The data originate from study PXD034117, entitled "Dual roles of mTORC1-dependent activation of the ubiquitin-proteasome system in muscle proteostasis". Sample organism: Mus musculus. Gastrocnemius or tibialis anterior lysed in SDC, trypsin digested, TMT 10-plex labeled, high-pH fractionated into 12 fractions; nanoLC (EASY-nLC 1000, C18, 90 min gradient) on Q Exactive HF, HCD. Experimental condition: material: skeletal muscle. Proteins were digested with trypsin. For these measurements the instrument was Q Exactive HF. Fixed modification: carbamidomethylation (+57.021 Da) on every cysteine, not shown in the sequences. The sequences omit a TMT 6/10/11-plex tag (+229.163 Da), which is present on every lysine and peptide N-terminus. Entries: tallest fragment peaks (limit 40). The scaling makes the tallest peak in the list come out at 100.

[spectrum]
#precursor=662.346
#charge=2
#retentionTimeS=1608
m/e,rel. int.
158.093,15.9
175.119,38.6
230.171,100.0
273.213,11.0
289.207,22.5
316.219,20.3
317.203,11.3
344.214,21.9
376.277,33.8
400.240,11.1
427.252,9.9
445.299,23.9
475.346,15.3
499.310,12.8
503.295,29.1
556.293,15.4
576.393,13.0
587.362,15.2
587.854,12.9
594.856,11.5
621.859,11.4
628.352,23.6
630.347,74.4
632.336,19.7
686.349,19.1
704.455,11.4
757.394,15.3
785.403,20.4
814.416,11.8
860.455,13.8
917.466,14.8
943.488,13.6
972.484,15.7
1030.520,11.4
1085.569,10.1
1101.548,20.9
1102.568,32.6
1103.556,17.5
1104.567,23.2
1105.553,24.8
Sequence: SM[Oxidation]VEEGTGLR
Reliability: very high
Other possibilities: none in contention
Mods: oxidation on M2; Calculated monoisotopic mass: 1322.6703 Da; Bond coverage: 5 of 9; Protein: Plectin (Plec, Q9QXS1); Residues: 4597-4606; Species: Mus musculus; Precursor neutral mass: 1322.677 Da; Stretches of unproven order: V3-E4, G6-L9
Peak annotations: 230.171 [tag ion], 630.347 [p-CH4SO 2+], 175.119 [y(1)], 503.295 [y(5)], 628.352 [b(4)-CH4SO], 289.207 [a(1)], 632.336 [y(6)], 158.093 [y(1)-NH3], 972.484 [b(8)-CH4SO], 757.394 [b(5)-CH4SO], 860.455 [y(8)], 943.488 [y(9)-CH4SO], 499.310 [b(3)-CH4SO], 814.416 [b(6)-CH4SO], 317.203 [b(1)], 400.240 [b(2)-CH4SO], 1085.569 [b(9)-CH4SO]